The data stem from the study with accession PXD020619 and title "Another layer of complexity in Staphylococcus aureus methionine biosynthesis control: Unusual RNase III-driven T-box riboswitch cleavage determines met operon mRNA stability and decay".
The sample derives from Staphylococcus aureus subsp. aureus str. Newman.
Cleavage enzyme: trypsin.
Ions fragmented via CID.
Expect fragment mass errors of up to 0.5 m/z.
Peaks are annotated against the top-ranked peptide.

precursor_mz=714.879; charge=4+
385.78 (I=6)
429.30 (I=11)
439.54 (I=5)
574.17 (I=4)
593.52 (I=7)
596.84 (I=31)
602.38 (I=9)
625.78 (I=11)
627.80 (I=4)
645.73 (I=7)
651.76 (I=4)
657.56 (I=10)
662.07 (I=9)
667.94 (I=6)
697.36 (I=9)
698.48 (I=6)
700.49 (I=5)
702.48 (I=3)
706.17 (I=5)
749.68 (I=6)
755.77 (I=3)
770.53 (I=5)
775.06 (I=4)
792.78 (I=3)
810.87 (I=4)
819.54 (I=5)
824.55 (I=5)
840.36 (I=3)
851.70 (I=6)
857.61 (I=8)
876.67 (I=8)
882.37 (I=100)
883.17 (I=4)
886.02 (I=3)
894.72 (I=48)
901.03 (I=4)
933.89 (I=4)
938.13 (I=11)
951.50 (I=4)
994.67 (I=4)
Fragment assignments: 429.30: y4-NH3; 593.52: y5; 596.84: y17(3+); 625.78: y18(3+); 657.56: y19-H2O(3+); 775.06: y14(2+); 882.37: y25(3+); 894.72: y17(2+); 938.13: y18(2+) or b18-H2O(2+); 994.67: y19(2+)
Peptide matches: {"IVPYGPIEISPAAQGVHYGQSVFEGLK": "90%"}
Modified residues: none; Calculated mass: 2855.4858 Da; Share of listed intensity explained: 60%; Species: Staphylococcus aureus; Observed mass: 2855.487 Da